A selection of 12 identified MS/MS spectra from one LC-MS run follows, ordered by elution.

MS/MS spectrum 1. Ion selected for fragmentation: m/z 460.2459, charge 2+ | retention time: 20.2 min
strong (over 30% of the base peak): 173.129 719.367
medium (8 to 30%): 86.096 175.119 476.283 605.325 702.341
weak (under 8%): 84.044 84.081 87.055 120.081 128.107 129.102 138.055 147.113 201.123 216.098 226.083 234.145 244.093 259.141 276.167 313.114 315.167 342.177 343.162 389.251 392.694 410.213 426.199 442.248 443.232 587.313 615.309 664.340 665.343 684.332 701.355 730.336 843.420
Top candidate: SINESLTR
Probability: 0.99
Share of listed intensity explained: 85%
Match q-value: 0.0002
Organism: Pisum sativum
Precursor neutral mass: 918.477 Da
Peaks accounted for: imm E-H2O at 84.044 | imm L/I at 86.096 | imm N at 87.055 | a2 at 173.129 | y1 at 175.119 | b2 at 201.123 | int. NE-CO at 216.098 | int. NE-H2O at 226.083 | int. NE at 244.093 | y2-NH3 at 259.141 | y2 at 276.167 | b3 at 315.167 | y3 at 389.251 | b4-H2O at 426.199 | y4 at 476.283 | y5-H2O at 587.313 | y5 at 605.325 | y6-H2O at 701.355 | y6-NH3 at 702.341 | y6 at 719.367

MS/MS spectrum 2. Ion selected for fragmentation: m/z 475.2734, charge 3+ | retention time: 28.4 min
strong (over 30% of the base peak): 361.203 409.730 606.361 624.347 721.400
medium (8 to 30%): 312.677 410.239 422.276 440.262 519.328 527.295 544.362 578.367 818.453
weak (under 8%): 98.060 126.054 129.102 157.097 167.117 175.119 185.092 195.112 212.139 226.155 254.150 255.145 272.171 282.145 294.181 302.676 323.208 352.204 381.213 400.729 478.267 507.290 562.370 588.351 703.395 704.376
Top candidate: KPSPPVPPPSPAPR
Probability: 0.99
Share of listed intensity explained: 88%
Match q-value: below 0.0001
Organism: Pisum sativum
Precursor neutral mass: 1422.798 Da
Peaks accounted for: b3++ at 157.097 | int. PP-CO at 167.117 | y1 at 175.119 | int. PS at 185.092 | int. PP at 195.112 | b2 at 226.155 | b5++ at 254.150 | y2-NH3 at 255.145 | y2 at 272.171 | int. PSP at 282.145 | int. PPV at 294.181 | y6++ at 312.677 | y7++ at 361.203 | int. SPPV at 381.213 | y8++ at 409.730 | b4 at 410.239 | y4 at 440.262 | int. PSPPV at 478.267 | b5 at 507.290 | y5 at 527.295 | a6 at 578.367 | b6-H2O at 588.351 | b6 at 606.361 | y6 at 624.347 | y7-H2O at 703.395 | y7-NH3 at 704.376 | y7 at 721.400 | y8 at 818.453

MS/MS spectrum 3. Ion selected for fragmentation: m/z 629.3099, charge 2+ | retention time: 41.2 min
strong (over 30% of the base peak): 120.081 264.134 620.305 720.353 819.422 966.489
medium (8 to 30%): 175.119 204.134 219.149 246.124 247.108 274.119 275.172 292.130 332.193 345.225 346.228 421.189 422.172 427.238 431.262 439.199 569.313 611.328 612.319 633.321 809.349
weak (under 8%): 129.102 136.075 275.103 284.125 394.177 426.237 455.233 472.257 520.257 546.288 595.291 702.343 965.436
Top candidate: QYFVSSDVGAGK
Probability: 0.99
Share of listed intensity explained: 75%
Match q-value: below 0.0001
Precursor neutral mass: 1256.605 Da
Peaks accounted for: imm F at 120.081 | y1-H2O at 129.102 | imm Y at 136.075 | y2 at 204.134 | a2 at 264.134 | b2-H2O at 274.119 | b2-NH3 at 275.103 | y3 at 275.172 | b2 at 292.130 | y4 at 332.193 | b3-H2O at 421.189 | b3-NH3 at 422.172 | y5 at 431.262 | b3 at 439.199 | b4-H2O at 520.257 | y6 at 546.288 | parent-H2O++ at 620.305 | y7 at 633.321 | y8-H2O at 702.343 | y8 at 720.353 | b7-H2O at 809.349 | y9 at 819.422 | b9-H2O at 965.436 | y10 at 966.489

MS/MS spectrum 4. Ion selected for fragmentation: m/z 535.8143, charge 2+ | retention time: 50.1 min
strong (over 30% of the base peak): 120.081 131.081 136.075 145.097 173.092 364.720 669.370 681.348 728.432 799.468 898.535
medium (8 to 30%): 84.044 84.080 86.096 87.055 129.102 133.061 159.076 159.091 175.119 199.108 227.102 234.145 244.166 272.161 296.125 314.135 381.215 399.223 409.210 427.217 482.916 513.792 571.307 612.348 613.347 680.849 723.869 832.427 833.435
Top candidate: TAVAPLETIR
Probability: 0.90
Share of listed intensity explained: 42%
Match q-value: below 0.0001
Organism: Pisum sativum
Precursor neutral mass: 1069.614 Da
Peaks accounted for: imm E-H2O at 84.044 | imm L/I at 86.096 | a2 at 145.097 | b2 at 173.092 | y1 at 175.119 | a3 at 244.166 | b3 at 272.161 | y6++ at 364.720 | y6 at 728.432 | y7 at 799.468 | y8 at 898.535

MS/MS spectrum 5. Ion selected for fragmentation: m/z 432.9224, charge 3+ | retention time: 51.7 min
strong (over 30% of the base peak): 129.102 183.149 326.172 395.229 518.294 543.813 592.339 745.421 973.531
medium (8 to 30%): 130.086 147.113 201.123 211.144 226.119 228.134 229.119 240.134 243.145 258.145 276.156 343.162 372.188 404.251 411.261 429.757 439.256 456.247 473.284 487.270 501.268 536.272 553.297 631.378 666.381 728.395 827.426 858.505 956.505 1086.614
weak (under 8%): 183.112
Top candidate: IPLDLNINKEK
Probability: 0.99
Share of listed intensity explained: 94%
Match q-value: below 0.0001
Precursor neutral mass: 1295.745 Da
Peaks accounted for: y1-H2O at 129.102 | y1-NH3 at 130.086 | y1 at 147.113 | a2 at 183.149 | int. LD-CO at 201.123 | b2 at 211.144 | int. LN at 228.134 | int. LD at 229.119 | int. NK at 243.145 | y2-H2O at 258.145 | y2 at 276.156 | int. PLD at 326.172 | int. DLN at 343.162 | int. NKE at 372.188 | y10+++ at 395.229 | y3 at 404.251 | a4 at 411.261 | y7++ at 429.757 | b4 at 439.256 | int. LDLN at 456.247 | y8++ at 487.270 | y4-NH3 at 501.268 | y4 at 518.294 | y9++ at 543.813 | int. PLDLN at 553.297 | y10++ at 592.339 | y5 at 631.378 | b6 at 666.381 | y6-NH3 at 728.395 | y6 at 745.421 | y7 at 858.505 | y8-NH3 at 956.505 | y8 at 973.531 | y9 at 1086.614

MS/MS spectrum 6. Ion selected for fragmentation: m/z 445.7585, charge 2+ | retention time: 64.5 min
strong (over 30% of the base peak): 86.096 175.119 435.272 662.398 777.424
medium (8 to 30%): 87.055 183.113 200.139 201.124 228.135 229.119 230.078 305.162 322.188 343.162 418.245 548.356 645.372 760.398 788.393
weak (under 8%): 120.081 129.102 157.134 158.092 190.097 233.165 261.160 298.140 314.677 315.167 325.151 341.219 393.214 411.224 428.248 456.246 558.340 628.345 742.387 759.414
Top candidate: LDNILFR
Probability: 0.90
Share of listed intensity explained: 89%
Precursor neutral mass: 889.502 Da
Peaks accounted for: imm L/I at 86.096 | imm N at 87.055 | imm F at 120.081 | y1-NH3 at 158.092 | y1 at 175.119 | int. NI-CO at 200.139 | a2 at 201.124 | int. NI at 228.135 | b2 at 229.119 | int. DN at 230.078 | int. LF-CO at 233.165 | int. LF at 261.160 | y2-NH3 at 305.162 | a3 at 315.167 | y2 at 322.188 | b3-H2O at 325.151 | int. NIL at 341.219 | b3 at 343.162 | y3-NH3 at 418.245 | a4 at 428.248 | y3 at 435.272 | b4 at 456.246 | y4 at 548.356 | y5-NH3 at 645.372 | y5 at 662.398 | y6-H2O at 759.414 | y6-NH3 at 760.398 | y6 at 777.424

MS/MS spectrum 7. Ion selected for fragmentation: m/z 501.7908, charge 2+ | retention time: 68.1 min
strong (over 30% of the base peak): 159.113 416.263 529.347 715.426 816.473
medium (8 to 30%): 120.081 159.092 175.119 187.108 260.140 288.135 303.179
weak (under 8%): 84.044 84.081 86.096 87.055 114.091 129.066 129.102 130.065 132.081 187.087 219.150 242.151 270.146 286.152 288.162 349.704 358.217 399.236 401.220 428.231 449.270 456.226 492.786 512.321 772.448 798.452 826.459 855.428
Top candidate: SVTWLLQR
Probability: 0.99
Share of listed intensity explained: 88%
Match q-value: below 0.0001
Organism: Pisum sativum
Precursor neutral mass: 1001.567 Da
Peaks accounted for: imm Q-NH3 at 84.044 | imm L/I at 86.096 | imm W at 159.092 | a2 at 159.113 | y1 at 175.119 | b2 at 187.108 | int. LQ at 242.151 | int. TW-CO at 260.140 | b3-H2O at 270.146 | y2-NH3 at 286.152 | int. TW at 288.135 | y2 at 303.179 | y5-NH3++ at 349.704 | y5++ at 358.217 | y3-NH3 at 399.236 | int. TWL at 401.220 | y3 at 416.263 | y7-H2O++ at 449.270 | b4-H2O at 456.226 | parent-H2O++ at 492.786 | y4-NH3 at 512.321 | y4 at 529.347 | y5 at 715.426 | y6 at 816.473

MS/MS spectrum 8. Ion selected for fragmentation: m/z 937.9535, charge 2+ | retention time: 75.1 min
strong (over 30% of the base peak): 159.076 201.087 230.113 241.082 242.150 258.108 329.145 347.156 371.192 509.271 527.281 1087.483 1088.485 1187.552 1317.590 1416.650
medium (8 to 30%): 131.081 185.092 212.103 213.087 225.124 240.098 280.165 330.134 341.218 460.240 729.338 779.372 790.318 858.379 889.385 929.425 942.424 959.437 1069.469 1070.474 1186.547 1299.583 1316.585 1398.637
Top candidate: SAAPSISTNEETQVLQEA
Probability: 0.90
Share of listed intensity explained: 61%
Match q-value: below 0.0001
Organism: Pisum sativum
Precursor neutral mass: 1873.892 Da
Peaks accounted for: a2 at 131.081 | b2 at 159.076 | int. PS at 185.092 | y2-H2O at 201.087 | b3-H2O at 212.103 | b3 at 230.113 | int. QE-H2O at 240.098 | int. LQ at 242.150 | int. QE at 258.108 | y3-H2O at 329.145 | int. QVL at 341.218 | y3 at 347.156 | int. LQE at 371.192 | y4 at 460.240 | b6-H2O at 509.271 | b6 at 527.281 | parent-NH3++ at 929.425 | b11-H2O at 1069.469 | b11 at 1087.483 | b13 at 1316.585 | b14-NH3 at 1398.637

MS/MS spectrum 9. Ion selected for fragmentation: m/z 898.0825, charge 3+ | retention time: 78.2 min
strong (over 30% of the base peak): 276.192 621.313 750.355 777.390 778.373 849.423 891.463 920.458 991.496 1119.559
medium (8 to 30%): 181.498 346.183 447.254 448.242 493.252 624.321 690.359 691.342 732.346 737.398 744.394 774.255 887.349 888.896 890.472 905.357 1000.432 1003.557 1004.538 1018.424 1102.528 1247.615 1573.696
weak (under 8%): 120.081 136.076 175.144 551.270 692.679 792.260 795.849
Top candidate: GKGYAFLTM(+15.99)DSEEGAQAAVEQFNGR
Probability: 0.90
Share of listed intensity explained: 51%
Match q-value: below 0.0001
Organism: Pisum sativum
Precursor neutral mass: 2691.226 Da
Peaks accounted for: imm F at 120.081 | imm Y at 136.076 | y3 at 346.183 | y4 at 493.252 | y10-H2O++ at 551.270 | y5 at 621.313 | b6 at 624.321 | y6-H2O at 732.346 | b7 at 737.398 | y6 at 750.355 | y7 at 849.423 | y8 at 920.458 | y9 at 991.496 | y10-NH3 at 1102.528 | y10 at 1119.559 | y12 at 1247.615 | b15 at 1573.696

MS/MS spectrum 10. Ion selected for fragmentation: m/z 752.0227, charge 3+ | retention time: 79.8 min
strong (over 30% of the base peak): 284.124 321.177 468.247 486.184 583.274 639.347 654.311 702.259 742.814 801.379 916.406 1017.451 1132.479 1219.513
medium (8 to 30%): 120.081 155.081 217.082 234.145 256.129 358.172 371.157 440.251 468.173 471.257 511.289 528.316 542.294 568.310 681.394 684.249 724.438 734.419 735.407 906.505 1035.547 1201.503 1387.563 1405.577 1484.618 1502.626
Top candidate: APITQQLPGESDTDFADFSSK
Probability: 0.99
Share of listed intensity explained: 90%
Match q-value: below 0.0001
Organism: Pisum sativum
Precursor neutral mass: 2253.046 Da
Peaks accounted for: imm F at 120.081 | int. PG at 155.081 | int. ES at 217.082 | y2 at 234.145 | int. PGE at 284.124 | y3 at 321.177 | int. TQQ at 358.172 | int. PGES at 371.157 | int. PITQ at 440.251 | y4 at 468.247 | int. ITQQ at 471.257 | int. PGESD at 486.184 | b5 at 511.289 | int. PITQQ at 568.310 | y5 at 583.274 | b6 at 639.347 | y6 at 654.311 | int. PITQQL at 681.394 | b7-H2O at 734.419 | b7-NH3 at 735.407 | y14-H2O++ at 742.814 | y7 at 801.379 | b9 at 906.505 | y8 at 916.406 | y9 at 1017.451 | b10 at 1035.547 | y10 at 1132.479 | y11-H2O at 1201.503 | y11 at 1219.513 | y13-H2O at 1387.563 | y13 at 1405.577 | y14-H2O at 1484.618 | y14 at 1502.626

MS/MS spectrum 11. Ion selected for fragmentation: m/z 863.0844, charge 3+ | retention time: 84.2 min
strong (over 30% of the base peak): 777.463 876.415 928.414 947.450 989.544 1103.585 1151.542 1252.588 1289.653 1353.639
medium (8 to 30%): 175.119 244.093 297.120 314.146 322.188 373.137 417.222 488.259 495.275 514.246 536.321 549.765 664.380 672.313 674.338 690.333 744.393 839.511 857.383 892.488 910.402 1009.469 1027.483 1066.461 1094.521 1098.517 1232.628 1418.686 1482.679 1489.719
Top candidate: QGQLGGGSDGAVAAEGENPDLQTLFR
Probability: 0.99
Share of listed intensity explained: 58%
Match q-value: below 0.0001
Organism: Pisum sativum
Precursor neutral mass: 2586.231 Da
Peaks accounted for: y1 at 175.119 | int. EN at 244.093 | b3-NH3 at 297.120 | b3 at 314.146 | y2 at 322.188 | y8++ at 495.275 | y4 at 536.321 | y5 at 664.380 | y6 at 777.463 | b10 at 857.383 | y7 at 892.488 | b11-H2O at 910.402 | b11 at 928.414 | y8 at 989.544 | b12-H2O at 1009.469 | b12 at 1027.483 | b13 at 1098.517 | y9 at 1103.585 | b14-H2O at 1151.542 | y10 at 1232.628 | y11 at 1289.653 | y12 at 1418.686 | y13 at 1489.719

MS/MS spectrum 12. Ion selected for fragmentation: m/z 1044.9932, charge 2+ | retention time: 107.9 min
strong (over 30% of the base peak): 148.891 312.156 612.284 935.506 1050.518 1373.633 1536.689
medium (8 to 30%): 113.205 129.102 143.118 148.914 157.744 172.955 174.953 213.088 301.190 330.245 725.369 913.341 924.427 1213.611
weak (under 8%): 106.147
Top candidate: GLAPDVYC(+57.02)YDPLISAFC(+57.02)K
Probability: 0.90
Share of listed intensity explained: 67%
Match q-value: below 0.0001
Precursor neutral mass: 2087.972 Da
Peaks accounted for: y1-H2O at 129.102 | a2 at 143.118 | int. PD at 213.088 | int. PDV at 312.156 | y5 at 612.284 | y6 at 725.369 | y15++ at 924.427 | y8 at 935.506 | y10 at 1213.611 | y11 at 1373.633 | y12 at 1536.689

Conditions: Taxonomy: Lathyrus oleraceus. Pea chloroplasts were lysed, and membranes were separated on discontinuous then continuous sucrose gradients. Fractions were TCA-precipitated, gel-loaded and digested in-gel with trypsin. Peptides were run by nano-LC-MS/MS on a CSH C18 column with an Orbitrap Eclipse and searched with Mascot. Conditions of this sample: material: chloroplast membrane fraction; extract: sucrose gradient membrane fraction, in-gel tryptic digest. Enzyme: trypsin. MS used: Orbitrap Eclipse.